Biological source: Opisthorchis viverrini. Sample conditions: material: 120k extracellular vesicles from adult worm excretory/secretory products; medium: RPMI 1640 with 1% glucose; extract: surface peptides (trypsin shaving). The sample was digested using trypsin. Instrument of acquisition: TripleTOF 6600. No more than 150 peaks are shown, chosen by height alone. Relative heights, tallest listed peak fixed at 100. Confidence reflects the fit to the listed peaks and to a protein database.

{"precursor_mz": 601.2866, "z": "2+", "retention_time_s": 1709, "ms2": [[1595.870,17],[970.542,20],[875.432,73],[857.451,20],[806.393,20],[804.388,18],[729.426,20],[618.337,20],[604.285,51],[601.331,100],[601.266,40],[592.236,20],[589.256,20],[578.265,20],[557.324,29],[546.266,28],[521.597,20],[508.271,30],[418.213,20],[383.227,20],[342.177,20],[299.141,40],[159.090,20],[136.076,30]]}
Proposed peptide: YYASLGEWGR (highly likely)
Modifications: none
Elemental formula: C56H76N14O16
Bonds covered: 4 of 9
Observed mass: 1200.559 Da
Fragment matches:
ion	m/z
y(8)+	875.432
y(5)+	604.285
a(2)+	299.141
imm(Y)	136.076
imm(W)	159.090
y(3)+	418.213
y(7)+	804.388